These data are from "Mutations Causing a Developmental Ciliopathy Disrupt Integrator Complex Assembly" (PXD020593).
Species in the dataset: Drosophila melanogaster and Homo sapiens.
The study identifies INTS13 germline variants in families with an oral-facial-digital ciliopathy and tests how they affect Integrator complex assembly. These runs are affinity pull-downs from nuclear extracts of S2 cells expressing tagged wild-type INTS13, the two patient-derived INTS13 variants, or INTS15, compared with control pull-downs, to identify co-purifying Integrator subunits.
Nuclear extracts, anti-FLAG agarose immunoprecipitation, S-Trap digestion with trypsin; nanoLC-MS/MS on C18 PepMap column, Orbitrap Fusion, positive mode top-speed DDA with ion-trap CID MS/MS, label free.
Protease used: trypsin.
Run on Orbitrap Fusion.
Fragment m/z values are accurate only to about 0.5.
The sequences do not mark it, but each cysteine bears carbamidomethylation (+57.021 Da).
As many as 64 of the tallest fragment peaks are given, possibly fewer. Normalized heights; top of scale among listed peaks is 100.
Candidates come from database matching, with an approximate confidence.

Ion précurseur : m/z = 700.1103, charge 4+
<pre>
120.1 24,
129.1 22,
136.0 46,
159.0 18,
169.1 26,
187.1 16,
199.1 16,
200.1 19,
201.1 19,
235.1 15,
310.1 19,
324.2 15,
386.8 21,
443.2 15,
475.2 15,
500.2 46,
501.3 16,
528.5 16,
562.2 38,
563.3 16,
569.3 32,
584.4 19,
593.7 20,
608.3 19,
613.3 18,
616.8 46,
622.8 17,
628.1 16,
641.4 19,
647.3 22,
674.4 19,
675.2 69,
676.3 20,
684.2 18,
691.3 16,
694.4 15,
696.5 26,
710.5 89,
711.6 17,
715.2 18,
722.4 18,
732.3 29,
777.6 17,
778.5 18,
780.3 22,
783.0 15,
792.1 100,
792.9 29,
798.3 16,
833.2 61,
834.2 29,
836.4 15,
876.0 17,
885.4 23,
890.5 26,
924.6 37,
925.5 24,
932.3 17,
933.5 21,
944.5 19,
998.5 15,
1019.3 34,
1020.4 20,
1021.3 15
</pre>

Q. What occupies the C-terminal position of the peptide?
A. That is lysine (K).

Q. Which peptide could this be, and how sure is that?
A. EREFIPLLFHHYPVSVTYCVYK
Estimated confidence: 0.99
Could also be: none

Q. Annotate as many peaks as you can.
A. 310.1 [y2]; 569.3 [y4]; 732.3 [y5]; 833.2 [y6]; 932.3 [y7]; 1019.3 [y8]; 608.3 [y10²⁺]; 562.2 [b4]; 675.2 [b5]; 386.8 [b6²⁺]; 885.4 [b7]; 443.2 [b7²⁺]; 998.5 [b8]; 710.5 [b11²⁺]; 792.1 [b12²⁺]; 933.5 [b15²⁺]; 924.6 [b15-H2O²⁺]; 500.2 [b8²⁺ or y12-H2O³⁺]; 120.1 [imm(F)]; 136.0 [imm(Y)]; 563.3 [b4 13C]; 676.3 [b5 13C]; 834.2 [y6 13C]; 1020.4 [y8 13C]